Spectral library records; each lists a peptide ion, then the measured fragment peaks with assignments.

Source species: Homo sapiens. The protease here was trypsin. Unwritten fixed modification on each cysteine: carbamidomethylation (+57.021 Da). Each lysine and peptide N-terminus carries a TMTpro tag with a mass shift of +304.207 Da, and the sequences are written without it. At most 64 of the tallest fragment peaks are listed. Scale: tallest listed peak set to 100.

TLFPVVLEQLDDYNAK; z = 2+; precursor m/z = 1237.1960
161.991 [11]
169.133 [23] internal PV-CO
173.876 [13]
175.118 [15]
191.178 [16]
197.128 [26] internal PV
214.413 [19]
223.106 [16]
229.711 [15]
230.169 [32]
237.602 [15]
240.641 [14]
243.133 [19] internal LE
246.319 [15]
246.822 [16]
282.918 [15]
284.132 [18]
295.721 [17]
305.214 [33] tag ion
319.299 [16]
326.452 [18]
406.261 [96] b1
418.298 [26]
433.272 [40]
451.319 [45] y1
476.978 [16]
491.350 [36] a2
501.335 [25] b2-H2O
515.334 [18]
519.345 [92] b2
522.356 [41] y2
534.020 [15]
534.338 [15]
604.361 [27]
636.399 [28] y3
638.420 [37] a3
647.403 [23]
666.413 [100] b3
747.504 [16]
760.491 [17]
814.764 [15]
862.534 [32] b5
863.423 [17]
873.574 [19]
961.605 [19] b6
1174.638 [20]
1600.831 [22]
1601.854 [25]
1738.505 [18]
1979.822 [19]
1979.979 [58]
Confidence: secure

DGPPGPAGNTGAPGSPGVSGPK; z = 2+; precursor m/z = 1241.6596
165.149 [15]
178.250 [18]
183.800 [13]
188.192 [11]
199.141 [13]
204.101 [12]
216.129 [13]
217.981 [15]
230.169 [28]
305.213 [16] tag ion
328.292 [14]
419.622 [13]
420.240 [100] b1
447.099 [14]
451.320 [17] y1
477.262 [40] b2
548.372 [61] y2
574.315 [39] b3
580.105 [13]
590.570 [17]
605.393 [49] y3
631.712 [16]
643.023 [15]
643.373 [16]
692.424 [66] y4
709.426 [13]
724.720 [16]
728.389 [21] b5
730.800 [15]
764.236 [15]
791.491 [16] y5
848.515 [17] y6
881.410 [16]
896.478 [34] b7
932.283 [15]
939.453 [16]
945.567 [70] y7
947.450 [15]
947.504 [14]
1065.251 [16]
1120.386 [17]
1168.581 [20] b10
1186.672 [37] y10
1187.675 [53] y10 iso1
1187.788 [16]
1225.603 [22] b11
1269.645 [21]
1297.649 [26]
1613.674 [16]
1980.074 [26]
1980.212 [27]
1987.071 [18]
Confidence: secure